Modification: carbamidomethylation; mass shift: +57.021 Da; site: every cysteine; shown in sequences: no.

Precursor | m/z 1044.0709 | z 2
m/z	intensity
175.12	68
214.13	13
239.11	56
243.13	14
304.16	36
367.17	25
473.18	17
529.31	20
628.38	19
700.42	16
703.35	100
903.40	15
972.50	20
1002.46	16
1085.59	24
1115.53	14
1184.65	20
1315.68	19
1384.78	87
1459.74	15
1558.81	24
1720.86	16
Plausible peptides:
1. RGFNIDSLAVGVTEVPGISR (fairly confident)
Modified residues: none
Molecular formula: C91H151N27O29
Monoisotopic mass: 2086.1171 Da
Precursor error: +4.9 ppm
Bond coverage: 5 of 19
From protein: Acetolactate synthase small subunit (ilvN, A0ACD4B1K7)
Position in protein: 27-46
Observed mass: 2086.127 Da
Order not shown by the fragments: R1-D6, S7-L8, A9-E14, P16-S19
Peak labels:
  175.12 y1+
  529.31 y5+
  628.38 y6+
  703.35 b6+
  1184.65 y12+
  1384.78 y14+
  1459.74 b14+
  1558.81 b15+

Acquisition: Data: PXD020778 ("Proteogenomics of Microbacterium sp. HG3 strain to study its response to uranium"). Sample: Microbacterium sp. Experimental condition: strain: HG3. Digest: trypsin. For these measurements the instrument was Q Exactive HF.